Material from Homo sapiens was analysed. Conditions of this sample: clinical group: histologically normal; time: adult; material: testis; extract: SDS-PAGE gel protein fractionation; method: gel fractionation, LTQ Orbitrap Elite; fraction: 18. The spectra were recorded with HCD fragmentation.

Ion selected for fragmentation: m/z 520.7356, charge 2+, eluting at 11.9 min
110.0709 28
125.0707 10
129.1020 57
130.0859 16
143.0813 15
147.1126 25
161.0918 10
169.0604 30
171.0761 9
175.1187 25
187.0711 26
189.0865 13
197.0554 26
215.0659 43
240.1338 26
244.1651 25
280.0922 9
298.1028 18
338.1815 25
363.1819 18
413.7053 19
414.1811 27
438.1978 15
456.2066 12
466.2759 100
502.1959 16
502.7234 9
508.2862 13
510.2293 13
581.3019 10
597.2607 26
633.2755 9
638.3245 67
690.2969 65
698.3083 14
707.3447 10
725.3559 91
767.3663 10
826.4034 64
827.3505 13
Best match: (ac)-GDTSGDYRK (0.99)
Calculated mass: 1039.4571 Da
Precursor mass error: -0.4 ppm
Bond coverage: 6 of 8
Residues the ladder does not order: G1-D2, Y7-R8
Explained peaks:
110.0709 28 ?
125.0707 10 ?
129.1020 57 y(1)-H2O
130.0859 16 y(1)-NH3
143.0813 15 ?
147.1126 25 y(1)
161.0918 10 internal TS-CO
169.0604 30 ?
171.0761 9 internal TS-H2O
175.1187 25 ?
187.0711 26 a(2)
189.0865 13 internal TS
197.0554 26 b(2)-H2O
215.0659 43 b(2)
240.1338 26 ?
244.1651 25 ?
280.0922 9 ?
298.1028 18 b(3)-H2O
338.1815 25 ?
363.1819 18 y(6) 2+
413.7053 19 y(7) 2+
414.1811 27 ?
438.1978 15 ?
456.2066 12 ?
466.2759 100 y(3)
502.1959 16 ?
502.7234 9 ?
508.2862 13 ?
510.2293 13 ?
581.3019 10 y(4)
597.2607 26 ?
633.2755 9 ?
638.3245 67 y(5)
690.2969 65 ?
698.3083 14 ?
707.3447 10 y(6)-H2O
725.3559 91 y(6)
767.3663 10 ?
826.4034 64 y(7)
827.3505 13 ?